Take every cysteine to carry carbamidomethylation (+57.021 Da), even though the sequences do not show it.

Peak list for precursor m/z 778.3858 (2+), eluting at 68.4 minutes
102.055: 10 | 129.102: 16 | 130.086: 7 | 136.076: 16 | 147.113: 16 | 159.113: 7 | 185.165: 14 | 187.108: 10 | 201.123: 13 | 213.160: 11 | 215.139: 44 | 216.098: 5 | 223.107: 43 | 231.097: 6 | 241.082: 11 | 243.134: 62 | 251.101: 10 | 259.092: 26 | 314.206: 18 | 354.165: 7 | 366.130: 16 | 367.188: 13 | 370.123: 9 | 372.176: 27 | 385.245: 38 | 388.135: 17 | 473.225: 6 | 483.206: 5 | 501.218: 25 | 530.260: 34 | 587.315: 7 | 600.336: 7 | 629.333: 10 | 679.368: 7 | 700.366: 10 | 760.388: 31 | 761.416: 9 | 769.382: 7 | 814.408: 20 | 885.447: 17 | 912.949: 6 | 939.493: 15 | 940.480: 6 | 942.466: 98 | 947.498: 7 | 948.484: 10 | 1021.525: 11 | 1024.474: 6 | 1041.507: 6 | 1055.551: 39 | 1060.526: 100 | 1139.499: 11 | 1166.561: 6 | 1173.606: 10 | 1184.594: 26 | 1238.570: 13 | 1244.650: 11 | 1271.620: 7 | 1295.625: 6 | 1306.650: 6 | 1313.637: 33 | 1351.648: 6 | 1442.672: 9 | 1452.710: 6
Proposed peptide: IEEELGANAVYGYK (almost certain, 99%)
Modifications: none; Monoisotopic mass: 1554.7566 Da; Precursor error: +0.3 ppm; Explained intensity: 55%; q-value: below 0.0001; Taxon: Bacteroides intestinalis; Neutral mass: 1554.757 Da; Order not fixed by the main ion series: Y11-Y13
Ions assigned:
942.466,y9
243.134,b2
215.139,a2
1055.551,y10
530.260,y4
1313.637,y12
372.176,b3
1184.594,y11
259.092,internal EE
501.218,b4
814.408,y7
885.447,y8
388.135,internal EEE
129.102,y1-H2O
147.113,y1
136.076,Imm-Y
241.082,internal EE-H2O
700.366,y6
629.333,y5
102.055,Imm-E
370.123,internal EEE-H2O
1442.672,y13
769.382,prec-H2O 2+
354.165,b3-H2O
130.086,y1-NH3
473.225,a4
231.097,internal EE-CO
1295.625,y12-H2O
483.206,b4-H2O

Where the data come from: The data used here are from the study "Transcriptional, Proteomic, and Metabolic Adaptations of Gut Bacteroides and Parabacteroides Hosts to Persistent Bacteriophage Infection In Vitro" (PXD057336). Proteins were cut into peptides with trypsin. How were the spectra acquired? On Orbitrap Exploris 480, using HCD.